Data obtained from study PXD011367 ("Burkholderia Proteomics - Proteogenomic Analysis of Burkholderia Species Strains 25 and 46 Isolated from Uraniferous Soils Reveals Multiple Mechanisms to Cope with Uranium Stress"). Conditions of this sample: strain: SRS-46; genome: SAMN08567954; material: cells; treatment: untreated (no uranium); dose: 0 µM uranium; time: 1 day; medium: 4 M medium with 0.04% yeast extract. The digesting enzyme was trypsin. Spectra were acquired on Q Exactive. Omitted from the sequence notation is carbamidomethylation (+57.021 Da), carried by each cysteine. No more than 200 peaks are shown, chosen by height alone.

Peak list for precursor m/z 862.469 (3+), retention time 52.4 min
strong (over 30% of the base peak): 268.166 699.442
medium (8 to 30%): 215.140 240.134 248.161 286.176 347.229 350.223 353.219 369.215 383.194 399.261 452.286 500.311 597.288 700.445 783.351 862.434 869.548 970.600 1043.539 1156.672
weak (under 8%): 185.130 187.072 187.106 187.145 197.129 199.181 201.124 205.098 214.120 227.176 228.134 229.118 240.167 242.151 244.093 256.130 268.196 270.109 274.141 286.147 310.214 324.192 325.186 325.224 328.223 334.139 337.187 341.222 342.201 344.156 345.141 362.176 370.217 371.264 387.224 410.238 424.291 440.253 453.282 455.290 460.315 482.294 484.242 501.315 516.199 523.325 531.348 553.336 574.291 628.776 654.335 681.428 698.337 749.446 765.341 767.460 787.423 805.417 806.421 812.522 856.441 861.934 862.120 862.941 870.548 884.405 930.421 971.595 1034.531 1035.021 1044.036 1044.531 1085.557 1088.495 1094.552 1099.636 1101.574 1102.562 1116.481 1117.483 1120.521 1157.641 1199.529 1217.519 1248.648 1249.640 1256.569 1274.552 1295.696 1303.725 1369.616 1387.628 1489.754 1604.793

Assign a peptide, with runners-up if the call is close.
ATIITPGLDVDGEFGETGIPAAIVTK
ID confidence: very high, 99%

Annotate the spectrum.
y2 at 248.161, y3 at 347.229, y4 at 460.315, y5 at 531.348, y7 at 699.442, y7++ at 350.223, y8 at 812.522, y9 at 869.548, y10 at 970.600, y11 at 1099.636, y12 at 1156.672, y13 at 1303.725, y16 at 1604.793, y21++ at 1043.539, b3 at 286.176, b4 at 399.261, b5 at 500.311, b8 at 767.460, y7-H2O at 681.428, y7-H2O++ at 341.222, y21-H2O++ at 1034.531, y21-NH3++ at 1035.021, y22-NH3++ at 1085.557, y25-H2O++ at 1248.648, b3-H2O at 268.166, b5-H2O at 482.294, b8-H2O at 749.446, a4 at 371.264, prec-H2O+++ at 856.441, internal AI at 185.130, internal GE at 187.072, internal TI-CO at 187.145, internal TI-H2O at 197.129, internal II-CO at 199.181, internal VT at 201.124, internal FG at 205.098, internal TI at 215.140, internal II at 227.176, internal LD at 229.118, internal PAA at 240.134, internal TPG at 256.130, internal TII-H2O at 310.214, internal TII at 328.223, internal GEF at 334.139, internal GETG at 345.141, internal IPAA at 353.219, internal ITPG at 369.215, internal PGLD at 383.194, internal PAAIV at 452.286, internal PAAIVT at 553.336, internal PGLDVD at 597.288, internal ITPG isotope at 370.217, b5 isotope at 501.315, y7 isotope at 700.445, y9 isotope at 870.548, y10 isotope at 971.595, y21++ isotope at 1044.036, y21++ 2nd isotope at 1044.531

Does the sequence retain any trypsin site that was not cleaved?
None were missed.